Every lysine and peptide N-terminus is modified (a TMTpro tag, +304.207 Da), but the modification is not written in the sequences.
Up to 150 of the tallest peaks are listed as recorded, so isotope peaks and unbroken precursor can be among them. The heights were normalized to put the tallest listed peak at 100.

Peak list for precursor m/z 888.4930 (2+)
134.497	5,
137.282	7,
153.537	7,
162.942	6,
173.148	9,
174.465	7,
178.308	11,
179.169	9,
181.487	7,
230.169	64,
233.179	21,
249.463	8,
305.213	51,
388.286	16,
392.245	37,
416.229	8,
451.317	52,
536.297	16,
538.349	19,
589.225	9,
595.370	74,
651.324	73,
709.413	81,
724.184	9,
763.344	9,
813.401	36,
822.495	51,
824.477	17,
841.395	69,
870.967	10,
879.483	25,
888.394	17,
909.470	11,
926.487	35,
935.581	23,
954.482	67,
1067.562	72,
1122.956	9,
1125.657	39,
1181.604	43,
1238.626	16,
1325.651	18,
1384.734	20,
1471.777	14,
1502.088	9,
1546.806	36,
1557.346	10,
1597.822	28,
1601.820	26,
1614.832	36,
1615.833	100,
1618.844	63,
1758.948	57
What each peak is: cleaved tag (305.213) | b1 (392.245) | y1 (451.317) | b3 (536.297) | y2 (538.349) | y3 (595.370) | b4 (651.324) | y4 (709.413) | a5 (813.401) | y5 (822.495) | b5 (841.395) | prec-H2O 2+ (879.483) | a6 (926.487) | y6 (935.581) | b6 (954.482) | b7 (1067.562) | y7 (1125.657) | b8 (1181.604) | b9 (1238.626) | b10 (1325.651) | y10 (1384.734)
Best match: SGSDW[Trp->Kynurenin]ILNGSK
Assignment confidence: 90%
PTMs: oxidation to kynurenine on W5 | Precursor neutral mass: 1774.971 Da

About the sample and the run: This one is from Mus musculus. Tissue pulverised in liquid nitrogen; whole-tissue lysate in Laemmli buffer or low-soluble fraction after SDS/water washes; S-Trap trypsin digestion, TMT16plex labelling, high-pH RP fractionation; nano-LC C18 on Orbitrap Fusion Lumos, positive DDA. Protease: trypsin. Instrument = Orbitrap Fusion Lumos.